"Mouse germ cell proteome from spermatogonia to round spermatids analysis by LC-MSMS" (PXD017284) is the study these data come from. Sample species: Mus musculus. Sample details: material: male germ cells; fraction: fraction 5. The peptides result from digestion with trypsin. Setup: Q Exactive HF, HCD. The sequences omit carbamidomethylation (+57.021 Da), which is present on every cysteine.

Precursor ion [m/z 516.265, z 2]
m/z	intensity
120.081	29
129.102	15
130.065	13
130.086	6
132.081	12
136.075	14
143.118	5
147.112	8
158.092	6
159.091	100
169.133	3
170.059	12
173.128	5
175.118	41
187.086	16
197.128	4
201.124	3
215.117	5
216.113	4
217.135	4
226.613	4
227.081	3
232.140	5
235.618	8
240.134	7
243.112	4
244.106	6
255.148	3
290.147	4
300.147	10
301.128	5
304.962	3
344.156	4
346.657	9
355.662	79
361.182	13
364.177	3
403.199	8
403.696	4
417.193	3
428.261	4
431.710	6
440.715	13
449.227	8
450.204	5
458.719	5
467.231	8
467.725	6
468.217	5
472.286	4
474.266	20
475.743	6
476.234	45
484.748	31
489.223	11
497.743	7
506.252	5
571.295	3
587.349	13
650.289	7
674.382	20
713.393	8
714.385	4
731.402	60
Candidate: GGWGSLLADR
Assignment confidence: 0.99
Modified residues: none | Calculated monoisotopic mass: 1030.5196 Da | Intensity explained: 37% | Source protein: Isoamyl acetate-hydrolyzing esterase 1 homolog (Iah1, Q9DB29) | Cleavage: one end was not made by the enzyme | Order not fixed by the main ion series: G1-W3
Ion assignments: 158.092: y(1)-NH3 | 159.091: imm. W | 175.118: y(1) | 290.147: y(2) | 301.128: b(3) | 344.156: y(3)-NH3 | 361.182: y(3) | 474.266: y(4) | 587.349: y(5) | 674.382: y(6) | 713.393: y(7)-H2O | 731.402: y(7)